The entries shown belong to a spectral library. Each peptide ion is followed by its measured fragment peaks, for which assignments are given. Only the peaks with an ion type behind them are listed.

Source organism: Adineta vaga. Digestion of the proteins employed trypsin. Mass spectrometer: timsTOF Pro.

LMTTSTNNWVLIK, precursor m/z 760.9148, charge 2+
217.135:177 <a2>
373.286:150 <y3>
421.174:218 <internal-MTTS>
472.356:111 <y4>
516.255:104 <b5-H2O>
629.849:186 <y11-H2O^2>
630.341:130 <y11-NH3^2>
638.851:235 <y11^2>
658.429:140 <y5>
695.369:235 <y12-H2O^2>
772.467:434 <y6>
886.515:479 <y7>
987.563:370 <y8>
1074.591:999 <y9>
1175.646:459 <y10>
1276.694:744 <y11>
Conf.: very strong, 99%

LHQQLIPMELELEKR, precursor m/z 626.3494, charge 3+
251.150:43 <b2>
303.211:58 <y2>
358.146:70 <internal-PME>
379.215:56 <b3>
471.227:50 <internal-IPME>
507.270:324 <b4>
545.339:124 <y4>
592.360:164 <a5>
602.328:112 <b10^2>
620.352:657 <b5>
674.383:269 <y5>
705.436:64 <a6>
716.407:104 <b6-NH3>
733.435:518 <b6>
787.470:285 <y6>
898.494:43 <y7-H2O>
916.509:263 <y7>
1047.553:134 <y8>
1090.568:52 <b9>
1144.604:999 <y9>
1626.882:70 <y13>
1763.948:155 <y14>
1877.031:206 <parent>
Conf.: very strong, 99%

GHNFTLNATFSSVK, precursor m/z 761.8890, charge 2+
291.118:241 <b3-H2O>
309.134:504 <b3>
420.247:219 <y4>
428.203:130 <a4>
456.197:330 <b4>
539.232:180 <b5-H2O>
557.246:220 <b5>
567.310:296 <y5>
652.322:321 <b6-H2O>
668.363:190 <y6>
724.865:126 <y13-NH3^2>
739.399:400 <y7>
784.375:218 <b7>
836.408:122 <y8-NH3>
853.442:564 <y8>
855.411:124 <b8>
966.525:440 <y9>
1067.574:895 <y10>
1214.647:533 <y11>
1328.685:999 <y12>
1465.746:558 <y13>
Conf.: very strong, 99%

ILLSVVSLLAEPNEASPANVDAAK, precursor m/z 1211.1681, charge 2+
404.216:129 <y4>
413.280:70 <internal-LLSV>
503.283:69 <y5>
508.356:63 <b5-H2O>
526.360:165 <b5>
607.417:57 <b6-H2O>
625.429:153 <b6>
694.456:182 <b7-H2O>
712.463:129 <b7>
785.417:689 <y8>
807.533:462 <b8-H2O>
825.547:489 <b8>
872.451:169 <y9>
920.619:110 <b9-H2O>
938.628:399 <b9>
943.475:132 <y10>
991.661:123 <b10-H2O>
1009.667:484 <b10>
1120.700:87 <b11-H2O>
1138.710:607 <b11>
1202.150:174 <parent-H2O^2>
1283.625:928 <y13>
1412.662:279 <y14>
1483.710:219 <y15>
1596.786:129 <y16>
2421.313:999 <parent>
Conf.: very strong, 99%

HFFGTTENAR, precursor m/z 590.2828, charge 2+
257.140:85 <a2>
285.135:165 <b2>
414.195:129 <b3-H2O>
432.201:32 <b3>
489.240:31 <y4>
572.266:47 <b5-H2O>
581.776:33 <parent-NH3^2>
731.340:35 <y7-NH3>
748.357:398 <y7>
820.361:19 <b7>
895.428:999 <y8>
1042.497:482 <y9>
1179.558:673 <parent>
Conf.: very strong, 99%

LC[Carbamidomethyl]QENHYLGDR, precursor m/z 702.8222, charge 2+
274.122:28 <b2>
347.168:43 <y3>
402.181:15 <b3>
460.252:54 <y4>
531.225:11 <b4>
557.255:33 <y9-H2O^2>
566.265:27 <y9^2>
623.315:95 <y5>
645.265:17 <b5>
754.329:29 <a6>
760.374:75 <y6>
782.324:34 <b6>
874.417:96 <y7>
917.396:10 <a7>
945.387:29 <b7>
985.446:15 <y8-H2O>
1003.459:77 <y8>
1058.473:25 <b8>
1114.495:76 <y9-NH3>
1131.516:89 <y9>
1230.522:18 <b10>
1291.550:221 <y10>
1404.635:999 <parent>
Conf.: very strong, 99%